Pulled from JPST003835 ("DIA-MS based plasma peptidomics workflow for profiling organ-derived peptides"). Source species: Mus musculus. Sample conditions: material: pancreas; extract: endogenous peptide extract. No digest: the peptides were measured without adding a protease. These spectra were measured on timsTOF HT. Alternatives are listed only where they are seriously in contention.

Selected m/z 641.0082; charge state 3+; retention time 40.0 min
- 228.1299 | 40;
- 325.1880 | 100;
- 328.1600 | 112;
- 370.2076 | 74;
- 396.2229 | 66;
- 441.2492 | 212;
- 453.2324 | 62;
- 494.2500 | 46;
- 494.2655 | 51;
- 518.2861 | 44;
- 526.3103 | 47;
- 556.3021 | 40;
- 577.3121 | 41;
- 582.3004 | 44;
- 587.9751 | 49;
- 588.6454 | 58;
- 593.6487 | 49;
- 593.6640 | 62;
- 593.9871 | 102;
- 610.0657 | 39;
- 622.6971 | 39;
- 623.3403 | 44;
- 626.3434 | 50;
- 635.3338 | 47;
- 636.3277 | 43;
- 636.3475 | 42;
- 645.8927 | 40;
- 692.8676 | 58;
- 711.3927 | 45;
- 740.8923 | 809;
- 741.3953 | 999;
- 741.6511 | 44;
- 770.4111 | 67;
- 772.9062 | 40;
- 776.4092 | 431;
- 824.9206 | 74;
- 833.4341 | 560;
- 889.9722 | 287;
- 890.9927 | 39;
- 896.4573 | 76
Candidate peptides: {"AALNAPIQRTDFGIFRM": "probable, 90%"}
PTMs: none
Elemental formula: C86H137N25O23S
Theoretical neutral mass: 1920.0040 Da
Precursor error: -0.6 ppm
Share of listed intensity explained: 72%
Bond coverage: 7 of 16
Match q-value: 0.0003
Taxon: Mus musculus
Residues the ladder does not order: P6-D11, G13-I14, F15-M17
Fragment ions:
y12++ isotope	741.3953
y12++	740.8923
y14++	833.4341
y13++	776.4092
y15++	889.9722
b5	441.2492
b4	370.2076
y14-NH3++	824.9206
y6	770.4111
internal LNAP	396.2229
y3	453.2324
precursor-NH3+++	635.3338
y5	623.3403